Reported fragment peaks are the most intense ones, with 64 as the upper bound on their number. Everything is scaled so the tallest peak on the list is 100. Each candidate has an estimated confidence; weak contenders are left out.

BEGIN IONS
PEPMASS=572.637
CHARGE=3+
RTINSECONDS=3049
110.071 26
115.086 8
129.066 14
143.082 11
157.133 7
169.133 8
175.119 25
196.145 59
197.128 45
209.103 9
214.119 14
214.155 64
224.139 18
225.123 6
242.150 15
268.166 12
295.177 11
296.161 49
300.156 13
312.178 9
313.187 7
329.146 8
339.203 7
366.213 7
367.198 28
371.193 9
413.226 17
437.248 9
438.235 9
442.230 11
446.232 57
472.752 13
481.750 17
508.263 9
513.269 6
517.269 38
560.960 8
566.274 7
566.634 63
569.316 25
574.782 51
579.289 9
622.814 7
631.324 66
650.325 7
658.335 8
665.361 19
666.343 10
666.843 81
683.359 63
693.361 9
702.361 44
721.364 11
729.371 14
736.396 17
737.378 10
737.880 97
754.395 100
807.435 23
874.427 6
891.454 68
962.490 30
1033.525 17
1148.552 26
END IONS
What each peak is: 175.119 is y1, 312.178 is y2, 413.226 is y3, 569.316 is y5, 891.454 is y8, 446.232 is y8^2+, 1148.552 is y11, 574.782 is y11^2+, 631.324 is y12^2+, 666.843 is y13^2+, 702.361 is y14^2+, 737.880 is y15^2+, 242.150 is b2, 313.187 is b3, 874.427 is y8-17, 566.274 is y11-17^2+, 622.814 is y12-17^2+, 658.335 is y13-17^2+, 693.361 is y14-18^2+, 729.371 is y15-17^2+, 224.139 is b2-18, 225.123 is b2-17, 295.177 is b3-18, 296.161 is b3-17, 366.213 is b4-18, 367.198 is b4-17, 437.248 is b5-18, 438.235 is b5-17, 665.361 is b7-18, 666.343 is b7-17, 736.396 is b8-18, 737.378 is b8-17, 807.435 is b9-18, 472.752 is b10-18^2+, 214.155 is a2, 566.634 is parent-18^3+, 115.086 is internal AA-28, 143.082 is internal AA, 209.103 is internal AH, 214.119 is internal AAA, 300.156 is internal ALD, 371.193 is internal AALD, 110.071 is Imm-H
First choice: QIAAALDAAHANGVTHR (prob. 0.99)
Modifications: none
Formula: C72H118N26O23
Bond coverage: 10 of 16
Organism: Mycobacterium tuberculosis

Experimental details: Sample: Mycobacterium tuberculosis H37Rv. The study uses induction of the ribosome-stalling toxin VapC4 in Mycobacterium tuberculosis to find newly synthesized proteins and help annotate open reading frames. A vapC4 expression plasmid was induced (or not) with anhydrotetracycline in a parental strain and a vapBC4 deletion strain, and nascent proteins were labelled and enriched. The proteins had been digested by trypsin. Measured on Orbitrap Eclipse.